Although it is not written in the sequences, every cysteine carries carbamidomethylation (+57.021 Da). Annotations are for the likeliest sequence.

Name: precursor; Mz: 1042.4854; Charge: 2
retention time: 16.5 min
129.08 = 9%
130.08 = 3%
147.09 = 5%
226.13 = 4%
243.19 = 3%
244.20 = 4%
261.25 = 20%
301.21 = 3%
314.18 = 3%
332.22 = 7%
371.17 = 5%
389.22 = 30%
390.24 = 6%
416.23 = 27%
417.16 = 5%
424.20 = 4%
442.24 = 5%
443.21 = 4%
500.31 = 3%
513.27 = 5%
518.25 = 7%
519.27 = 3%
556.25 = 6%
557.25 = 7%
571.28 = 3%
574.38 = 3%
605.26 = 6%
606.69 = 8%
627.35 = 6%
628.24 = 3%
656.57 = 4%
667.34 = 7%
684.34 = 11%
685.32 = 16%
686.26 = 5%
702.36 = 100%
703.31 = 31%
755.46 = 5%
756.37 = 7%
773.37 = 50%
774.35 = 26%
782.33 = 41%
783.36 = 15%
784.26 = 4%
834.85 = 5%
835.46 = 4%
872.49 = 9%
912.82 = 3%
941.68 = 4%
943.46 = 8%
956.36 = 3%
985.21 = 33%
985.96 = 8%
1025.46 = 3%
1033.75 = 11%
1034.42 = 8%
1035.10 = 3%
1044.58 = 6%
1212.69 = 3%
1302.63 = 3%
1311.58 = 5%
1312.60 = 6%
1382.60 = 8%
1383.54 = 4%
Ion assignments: {"389.22": "y4", "518.25": "y5 +E", "773.37": "y8 +APS", "943.46": "y10 +AV", "1302.63": "y14", "782.33": "b8", "1311.58": "b14", "1382.60": "b15 +A", "314.18": "y3-18", "684.34": "y7-18", "685.32": "y7-17"}
Proposed sequence: DSGRPPGDSSGQAVAPSEGANK (confidence 60%); or another sequence or form (confidence 40%)
Measured neutral mass: 2082.956 Da

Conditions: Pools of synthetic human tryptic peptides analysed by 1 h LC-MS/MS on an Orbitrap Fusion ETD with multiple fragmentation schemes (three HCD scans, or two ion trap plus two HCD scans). Experimental condition: run type: standard. Fragmentation type: HCD. Source: synthetic peptides.